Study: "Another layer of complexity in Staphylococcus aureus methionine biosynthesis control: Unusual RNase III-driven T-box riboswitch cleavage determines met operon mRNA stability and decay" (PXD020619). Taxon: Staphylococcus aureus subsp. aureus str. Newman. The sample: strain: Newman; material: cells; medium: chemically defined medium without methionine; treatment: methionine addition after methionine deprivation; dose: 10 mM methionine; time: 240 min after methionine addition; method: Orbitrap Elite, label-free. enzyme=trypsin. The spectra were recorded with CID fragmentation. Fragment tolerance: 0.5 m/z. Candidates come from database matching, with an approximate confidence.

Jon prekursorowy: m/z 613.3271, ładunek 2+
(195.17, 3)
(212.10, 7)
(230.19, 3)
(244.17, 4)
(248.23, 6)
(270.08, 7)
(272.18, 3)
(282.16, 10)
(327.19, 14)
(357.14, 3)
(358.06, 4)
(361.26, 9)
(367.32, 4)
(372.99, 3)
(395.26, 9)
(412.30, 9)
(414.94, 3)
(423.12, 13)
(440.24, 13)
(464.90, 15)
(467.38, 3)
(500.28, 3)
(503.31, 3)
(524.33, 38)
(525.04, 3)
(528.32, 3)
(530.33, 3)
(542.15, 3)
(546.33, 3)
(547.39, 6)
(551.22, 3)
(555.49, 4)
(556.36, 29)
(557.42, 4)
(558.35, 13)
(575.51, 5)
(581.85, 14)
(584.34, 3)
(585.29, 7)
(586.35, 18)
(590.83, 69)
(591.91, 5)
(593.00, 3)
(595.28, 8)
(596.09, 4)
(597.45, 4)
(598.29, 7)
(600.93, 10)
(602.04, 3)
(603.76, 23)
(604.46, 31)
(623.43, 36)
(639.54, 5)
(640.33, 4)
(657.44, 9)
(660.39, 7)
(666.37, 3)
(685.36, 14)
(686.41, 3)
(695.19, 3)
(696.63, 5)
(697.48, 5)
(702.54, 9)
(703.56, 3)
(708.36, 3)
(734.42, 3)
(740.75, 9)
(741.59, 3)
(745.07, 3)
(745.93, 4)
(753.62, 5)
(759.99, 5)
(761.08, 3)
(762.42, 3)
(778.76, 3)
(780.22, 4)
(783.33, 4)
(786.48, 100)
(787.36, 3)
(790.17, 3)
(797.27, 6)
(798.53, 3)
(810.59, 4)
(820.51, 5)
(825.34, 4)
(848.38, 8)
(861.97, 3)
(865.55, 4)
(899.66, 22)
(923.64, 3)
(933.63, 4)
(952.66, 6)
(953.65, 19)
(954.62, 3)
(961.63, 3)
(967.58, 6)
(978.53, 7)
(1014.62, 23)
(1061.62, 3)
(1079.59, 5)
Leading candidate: (cam)-GPDLYVYLTK
Confidence in the match: likely
Observed mass: 1224.640 Da
Matched peaks:
| m/z | ion |
|---|---|
| 248.23 | y2 |
| 361.26 | y3 |
| 524.33 | y4 |
| 623.43 | y5 |
| 786.48 | y6 |
| 899.66 | y7 |
| 1014.62 | y8 |
| 556.36 | y9²⁺ |
| 212.10 | b2 |
| 327.19 | b3 |
| 440.24 | b4 |
| 702.54 | b6 |
| 865.55 | b7 |
| 978.53 | b8 |
| 1079.59 | b9 |
| 230.19 | y2-H2O |
| 585.29 | b5-H2O |
| 1061.62 | b9-H2O |
| 412.30 | a4 |
| 604.46 | p-H2O²⁺ |
| 703.56 | b6 isotope |
| 787.36 | y6 isotope |